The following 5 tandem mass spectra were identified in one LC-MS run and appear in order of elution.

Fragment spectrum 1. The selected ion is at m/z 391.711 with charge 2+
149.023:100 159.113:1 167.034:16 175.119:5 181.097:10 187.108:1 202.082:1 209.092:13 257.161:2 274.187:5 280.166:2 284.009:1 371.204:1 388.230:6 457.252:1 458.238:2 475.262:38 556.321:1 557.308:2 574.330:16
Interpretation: [Gln->pyro-Glu]-QPVSNVR (confidence 0.99)
Explained intensity: 48%
Ions assigned: {"y4": 475.262, "y5": 574.330, "b2": 209.092, "a2": 181.097, "y3": 388.230, "y2": 274.187, "y1": 175.119, "y4-17": 458.238, "a3": 280.166, "y5-17": 557.308, "y2-17": 257.161, "internal-VS-28": 159.113, "internal-SN": 202.082, "y5-18": 556.321, "y3-17": 371.204, "internal-VS": 187.108, "y4-18": 457.252}

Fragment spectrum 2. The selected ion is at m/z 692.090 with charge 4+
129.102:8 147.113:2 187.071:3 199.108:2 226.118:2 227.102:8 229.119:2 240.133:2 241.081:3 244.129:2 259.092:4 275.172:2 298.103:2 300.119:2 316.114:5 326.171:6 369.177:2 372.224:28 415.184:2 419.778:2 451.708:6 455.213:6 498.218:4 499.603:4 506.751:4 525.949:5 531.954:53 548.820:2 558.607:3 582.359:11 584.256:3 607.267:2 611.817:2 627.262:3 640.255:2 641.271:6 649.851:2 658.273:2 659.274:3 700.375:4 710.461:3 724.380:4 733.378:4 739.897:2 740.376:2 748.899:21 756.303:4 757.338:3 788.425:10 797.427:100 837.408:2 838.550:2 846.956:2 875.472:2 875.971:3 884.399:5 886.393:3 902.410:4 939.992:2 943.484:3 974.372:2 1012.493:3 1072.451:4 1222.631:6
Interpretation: [Acetyl]-EC[Carbamidomethyl]TPEVEEGVPPTSDEEKKPIPGAK (confidence 0.90)
Explained intensity: 78%
Ions assigned: {"y15^2": 797.427, "y15^3": 531.954, "y4": 372.224, "y14^2": 748.899, "y6": 582.359, "y15-18^2": 788.425, "y1-18": 129.102, "internal-PE": 227.102, "internal-PEV": 326.171, "internal-PEVE": 455.213, "internal-EEG": 316.114, "internal-EE": 259.092, "internal-PPTSD": 498.218, "y13^2": 700.375, "y14^3": 499.603, "internal-EE-18": 241.081, "internal-EG": 187.071, "y17^2 M+1": 875.971, "y7": 710.461, "internal-PEVEE": 584.256, "internal-PPTSDE": 627.262, "internal-TP": 199.108, "internal-EV": 229.119, "internal-EEG-18": 298.103, "y17^2": 875.472, "y16^2": 846.956, "y14-18^2": 739.897, "internal-PGA": 226.118, "y18^2": 939.992, "y10^2": 548.820, "y12^2": 649.851, "y8^2": 419.778, "y3": 275.172, "y1": 147.113, "y8": 838.550, "internal-VEEG": 415.184}

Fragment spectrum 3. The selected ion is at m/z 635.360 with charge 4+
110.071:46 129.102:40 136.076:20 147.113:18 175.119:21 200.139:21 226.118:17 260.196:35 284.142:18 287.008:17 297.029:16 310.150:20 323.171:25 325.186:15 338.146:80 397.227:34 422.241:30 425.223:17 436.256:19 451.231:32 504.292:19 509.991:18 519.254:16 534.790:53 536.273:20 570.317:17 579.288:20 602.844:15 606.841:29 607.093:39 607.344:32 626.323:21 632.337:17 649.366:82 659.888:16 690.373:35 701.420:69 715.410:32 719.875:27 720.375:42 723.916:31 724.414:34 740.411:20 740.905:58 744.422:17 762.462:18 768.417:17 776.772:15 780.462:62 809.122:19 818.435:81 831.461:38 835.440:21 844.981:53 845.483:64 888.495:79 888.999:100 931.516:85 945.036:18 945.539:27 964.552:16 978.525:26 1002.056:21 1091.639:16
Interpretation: LPGPAVNLSEIQNIKSELKYVPK at M+1 (confidence 0.90)
Explained intensity: 48%
Ions assigned: {"y15^2 M+1": 888.999, "b7": 649.366, "y15^2": 888.495, "y14^2 M+1": 845.483, "y13^2": 780.462, "y14^2": 844.981, "y1-18": 129.102, "y22^4 M+1": 607.093, "b16^2": 831.461, "y12^2 M+1": 724.414, "y22^4 M+2": 607.344, "y12-17^2": 715.410, "y12^2": 723.916, "internal-PGPAV": 422.241, "y22^4": 606.841, "y8-18": 945.539, "b10": 978.525, "internal-PGPA": 323.171, "y17^2": 1002.056, "immonium Y": 136.076, "b5": 436.256, "y1": 147.113, "y16^2": 945.036, "b7-17": 632.337, "internal-GPA": 226.118, "y9": 1091.639, "y11^2": 659.888, "internal-GPAV": 325.186}

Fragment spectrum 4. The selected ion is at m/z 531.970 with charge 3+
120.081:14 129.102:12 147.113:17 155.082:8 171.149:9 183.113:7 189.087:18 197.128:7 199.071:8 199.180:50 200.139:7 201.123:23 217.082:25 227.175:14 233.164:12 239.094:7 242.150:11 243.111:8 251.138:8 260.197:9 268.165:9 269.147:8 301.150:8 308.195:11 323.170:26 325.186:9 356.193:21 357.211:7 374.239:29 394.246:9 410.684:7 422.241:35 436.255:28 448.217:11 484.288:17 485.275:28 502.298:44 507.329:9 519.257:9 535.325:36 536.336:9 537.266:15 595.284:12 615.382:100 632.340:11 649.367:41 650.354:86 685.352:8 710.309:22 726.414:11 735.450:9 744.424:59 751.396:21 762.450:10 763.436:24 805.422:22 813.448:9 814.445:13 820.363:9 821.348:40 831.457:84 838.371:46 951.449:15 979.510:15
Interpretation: LPGPAVNLSEIQNIK at M+1 (confidence 0.90)
Explained intensity: 60%
Ions assigned: {"y5": 615.382, "y7": 831.457, "y6": 744.424, "y4": 502.298, "b7": 649.367, "b6": 535.325, "internal-PGPAV": 422.241, "y3": 374.239, "y4-17": 485.275, "b5": 436.255, "internal-PGPA": 323.170, "internal-SE": 217.082, "internal-LS": 201.123, "internal-IQN": 356.193, "internal-SE-28": 189.087, "y4-18": 484.288, "y1": 147.113, "y7-18 M+1": 814.445, "y1-18": 129.102, "y5^2": 308.195, "b7-17": 632.340, "internal-IQ": 242.150, "y6-18": 726.414, "b8": 762.450, "internal-GPAV": 325.186, "y7-18": 813.448, "a6": 507.329, "b3": 268.165, "y2": 260.197, "internal-QN": 243.111, "internal-PG": 155.082, "internal-SE-18": 199.071, "internal-LS-18": 183.113, "y3-17": 357.211}

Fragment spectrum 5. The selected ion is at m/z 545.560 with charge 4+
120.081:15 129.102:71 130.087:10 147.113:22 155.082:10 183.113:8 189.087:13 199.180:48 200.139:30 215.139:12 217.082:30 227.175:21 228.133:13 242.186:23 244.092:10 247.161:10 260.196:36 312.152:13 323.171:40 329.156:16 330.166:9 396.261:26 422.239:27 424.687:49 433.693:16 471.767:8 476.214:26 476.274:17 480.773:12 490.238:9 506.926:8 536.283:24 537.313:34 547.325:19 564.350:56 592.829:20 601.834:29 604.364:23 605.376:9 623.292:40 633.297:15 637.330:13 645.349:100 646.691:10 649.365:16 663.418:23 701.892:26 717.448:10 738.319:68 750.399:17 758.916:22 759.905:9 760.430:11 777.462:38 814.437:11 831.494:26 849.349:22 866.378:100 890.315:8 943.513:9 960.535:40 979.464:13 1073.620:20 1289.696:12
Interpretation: KLPGPAVNLSEIQ[Deamidated]NIKSELK (confidence 0.90); KLPGPAVNLSEIQN[Deamidated]IKSELK (confidence 0.05)
The doubt is over which residue is modified.
Explained intensity: 64%
Ions assigned (top candidate): {"y11^2": 645.349, "y1-18": 129.102, "b6": 564.350, "internal-PGPA": 323.171, "y8": 960.535, "b8": 777.462, "y2": 260.196, "y9^2": 537.313, "internal-SE": 217.082, "internal-NL-28": 200.139, "y10^2": 601.834, "internal-PGPAV": 422.239, "y12^2": 701.892, "y7": 831.494, "b4": 396.261, "internal-PGPAVN": 536.283, "b7": 663.418, "y5": 604.364, "b2": 242.186, "y13^2": 758.916, "y1": 147.113, "y9": 1073.620, "y10-18^2": 592.829, "b6-17": 547.325, "y4": 476.274, "y13-17^2": 750.399, "internal-NL": 228.133, "internal-SE-28": 189.087, "y8^2": 480.773, "y11": 1289.696, "b8-17": 760.430, "y18^3": 646.691, "b5^2": 247.161, "internal-Q[Deamidated]N": 244.092, "y6": 717.448, "internal-PG": 155.082, "y1-17": 130.087, "internal-LSE": 330.166, "y8-17": 943.513, "y8-18^2": 471.767}

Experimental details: The biological material was derived from Homo sapiens. The digestion used trypsin. Fragmentation | HCD.